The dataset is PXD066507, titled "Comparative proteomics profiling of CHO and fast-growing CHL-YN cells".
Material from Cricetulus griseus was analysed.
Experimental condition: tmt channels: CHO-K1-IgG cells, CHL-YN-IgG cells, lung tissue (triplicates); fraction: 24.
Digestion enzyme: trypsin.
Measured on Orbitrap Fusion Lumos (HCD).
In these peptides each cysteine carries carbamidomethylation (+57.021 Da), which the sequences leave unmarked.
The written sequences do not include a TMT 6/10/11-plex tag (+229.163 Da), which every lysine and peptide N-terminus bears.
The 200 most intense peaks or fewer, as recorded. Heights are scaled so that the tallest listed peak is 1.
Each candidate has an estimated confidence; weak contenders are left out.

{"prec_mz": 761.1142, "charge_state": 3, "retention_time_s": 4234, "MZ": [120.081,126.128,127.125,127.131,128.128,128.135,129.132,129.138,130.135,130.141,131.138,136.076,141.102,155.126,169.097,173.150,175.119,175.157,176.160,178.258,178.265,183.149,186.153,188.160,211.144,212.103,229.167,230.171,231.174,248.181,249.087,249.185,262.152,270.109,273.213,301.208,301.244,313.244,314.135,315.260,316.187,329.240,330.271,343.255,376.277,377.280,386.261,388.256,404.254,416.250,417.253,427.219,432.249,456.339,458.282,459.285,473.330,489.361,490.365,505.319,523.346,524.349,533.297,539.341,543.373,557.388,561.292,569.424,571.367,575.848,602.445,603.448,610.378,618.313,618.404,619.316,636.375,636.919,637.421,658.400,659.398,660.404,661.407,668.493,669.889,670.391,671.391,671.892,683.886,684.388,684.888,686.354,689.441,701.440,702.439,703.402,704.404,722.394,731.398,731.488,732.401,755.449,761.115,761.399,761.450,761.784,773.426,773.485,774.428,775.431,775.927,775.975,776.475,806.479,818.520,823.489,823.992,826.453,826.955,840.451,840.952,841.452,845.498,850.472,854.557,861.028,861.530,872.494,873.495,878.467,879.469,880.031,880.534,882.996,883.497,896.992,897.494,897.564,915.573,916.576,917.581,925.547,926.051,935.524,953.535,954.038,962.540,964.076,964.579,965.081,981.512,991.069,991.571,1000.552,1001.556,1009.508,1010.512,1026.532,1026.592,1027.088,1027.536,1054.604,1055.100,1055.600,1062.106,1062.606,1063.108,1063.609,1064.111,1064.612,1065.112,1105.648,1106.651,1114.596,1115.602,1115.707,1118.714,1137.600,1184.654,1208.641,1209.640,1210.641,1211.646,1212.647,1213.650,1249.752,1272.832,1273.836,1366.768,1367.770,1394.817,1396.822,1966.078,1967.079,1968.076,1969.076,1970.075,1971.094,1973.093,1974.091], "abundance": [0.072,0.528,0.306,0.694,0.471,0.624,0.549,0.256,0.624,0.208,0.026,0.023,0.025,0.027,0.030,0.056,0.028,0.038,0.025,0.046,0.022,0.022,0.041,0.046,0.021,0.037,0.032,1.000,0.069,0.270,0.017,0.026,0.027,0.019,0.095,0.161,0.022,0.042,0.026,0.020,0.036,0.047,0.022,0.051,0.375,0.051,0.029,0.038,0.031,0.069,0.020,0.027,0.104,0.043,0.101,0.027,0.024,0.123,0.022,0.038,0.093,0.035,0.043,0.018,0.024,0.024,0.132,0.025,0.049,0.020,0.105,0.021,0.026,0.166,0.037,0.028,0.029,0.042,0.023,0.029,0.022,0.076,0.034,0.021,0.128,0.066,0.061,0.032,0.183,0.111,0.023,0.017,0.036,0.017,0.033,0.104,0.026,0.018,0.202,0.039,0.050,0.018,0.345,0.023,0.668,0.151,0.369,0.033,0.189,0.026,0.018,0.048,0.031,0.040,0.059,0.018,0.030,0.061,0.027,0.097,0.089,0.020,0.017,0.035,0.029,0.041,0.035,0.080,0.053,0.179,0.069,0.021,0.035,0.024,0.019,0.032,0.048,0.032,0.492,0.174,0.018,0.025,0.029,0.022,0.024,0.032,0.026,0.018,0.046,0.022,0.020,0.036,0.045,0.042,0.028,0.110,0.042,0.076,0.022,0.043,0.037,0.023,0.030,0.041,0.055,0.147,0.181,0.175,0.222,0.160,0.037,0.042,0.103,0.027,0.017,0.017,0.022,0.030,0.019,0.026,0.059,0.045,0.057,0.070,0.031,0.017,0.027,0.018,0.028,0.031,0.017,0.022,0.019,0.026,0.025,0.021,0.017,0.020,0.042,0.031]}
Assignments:
- y1, 376.277
- y2, 489.361
- y3, 602.445
- y4, 731.488
- y5, 818.520
- y6, 915.573
- y7, 1272.832
- y7 2+, 636.919
- y8 2+, 702.439
- y9 2+, 775.975
- y11 2+, 861.028
- y12 2+, 925.547
- y13 2+, 991.069
- b1, 301.208
- b2, 432.249
- b3, 561.292
- b4, 618.313
- b5, 731.398
- b6, 878.467
- b7, 1009.508
- b8, 1366.768
- b8 2+, 683.886
- b11 2+, 840.451
- b12 2+, 896.992
- b13 2+, 953.535
- y6-H2O, 897.564
- a1, 273.213
- a2, 404.254
- a3, 533.297
- a5, 703.402
- a6, 850.472
- a7, 981.512
- parent 3+, 761.115
- internal PSE, 314.135
- internal PSEL, 427.219
- internal FMK, 636.375
- internal KPSE, 671.391
- Imm-F, 120.081
- cleaved tag, 230.171
- reporter, 126.128
- reporter, 127.125
- reporter, 127.131
- reporter, 128.128
- reporter, 128.135
- reporter, 129.132
- reporter, 129.138
- reporter, 130.135
- reporter, 130.141
- reporter, 131.138
- cleaved tag M+1, 231.174
- y1 M+1, 377.280
- y2 M+1, 490.365
- y3 M+1, 603.448
- b4 M+1, 619.316
- y7 2+ M+1, 637.421
- b8 2+ M+1, 684.388
- b8 2+ M+2, 684.888
- a5 M+1, 704.404
- b5 M+1, 732.401
- parent 3+ M+1, 761.450
- parent 3+ M+2, 761.784
- y9 2+ M+1, 776.475
- b11 2+ M+1, 840.952
- b11 2+ M+2, 841.452
- y11 2+ M+1, 861.530
- b6 M+1, 879.469
- b12 2+ M+1, 897.494
- y6 M+1, 916.576
- y6 M+2, 917.581
- y12 2+ M+1, 926.051
- b13 2+ M+1, 954.038
- y13 2+ M+1, 991.571
- b7 M+1, 1010.512
- y7 M+1, 1273.836
- b8 M+1, 1367.770
Rank 1: AMEGIFMKPSELLK
Probability correct: 0.99
Formula: C96[13C]12H180N19[15N]3O26S2
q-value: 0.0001
Measured neutral mass: 2280.321 Da